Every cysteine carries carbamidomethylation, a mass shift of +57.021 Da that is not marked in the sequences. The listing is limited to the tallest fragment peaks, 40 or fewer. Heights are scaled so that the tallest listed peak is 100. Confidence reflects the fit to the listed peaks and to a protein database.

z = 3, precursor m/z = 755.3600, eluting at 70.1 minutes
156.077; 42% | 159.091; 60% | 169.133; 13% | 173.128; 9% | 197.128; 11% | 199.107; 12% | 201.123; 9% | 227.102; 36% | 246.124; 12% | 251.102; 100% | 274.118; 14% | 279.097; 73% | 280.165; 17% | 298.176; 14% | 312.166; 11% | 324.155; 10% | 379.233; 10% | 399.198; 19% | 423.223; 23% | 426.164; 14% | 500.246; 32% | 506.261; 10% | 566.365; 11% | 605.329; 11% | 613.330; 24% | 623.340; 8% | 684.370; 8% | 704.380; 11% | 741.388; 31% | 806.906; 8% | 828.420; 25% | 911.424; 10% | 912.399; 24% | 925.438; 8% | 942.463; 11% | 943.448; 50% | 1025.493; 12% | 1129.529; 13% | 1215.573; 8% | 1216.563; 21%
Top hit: DYFPEPVTVSWN[Deamidated]SGALTSGVH 80% / DYFPEPVTVSWNSGALTSGVH with an M+1 precursor 5%
Deamidation and a 13C precursor both add about 1 Da.
Assignments, taking the likeliest candidate: 156.077 [y1] | 312.166 [y3] | 399.198 [y4] | 500.246 [y5] | 613.330 [y6] | 684.370 [y7] | 741.388 [y8] | 828.420 [y9] | 943.448 [y10] | 1129.529 [y11] | 1216.563 [y12] | 806.906 [y16++] | 279.097 [b2] | 426.164 [b3] | 925.438 [y10-H2O] | 251.102 [a2] | 169.133 [int(PV-CO)] | 173.128 [int(VT-CO)] | 197.128 [int(PV)] | 199.107 [int(PE-CO)] | 201.123 [int(VT)] | 227.102 [int(PE)] | 246.124 [int(SW-CO)] | 274.118 [int(SW)] | 280.165 [int(PVT-H2O)] | 298.176 [int(PVT)] | 324.155 [int(PEP)] | 423.223 [int(PEPV)] | 623.340 [int(PEPVTV)] | 159.091 [W immonium]

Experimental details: Species: Homo sapiens. Serum autoantibodies from pemphigus patients were affinity-purified on the autoantigen desmoglein, and the bound and unbound antibody fractions were sequenced by mass spectrometry. The aim was to define the clonal diversity and variable gene usage of the serum autoantibody response and compare it with genetic (phage display) data. Some patients were sampled repeatedly over years to follow clonal dynamics. Conditions of this sample: material: serum antibodies; clinical group: pemphigus; extract: desmoglein affinity-purified (bound) fraction; method: LC-MS/MS, Q Exactive Plus. Fragmented by HCD.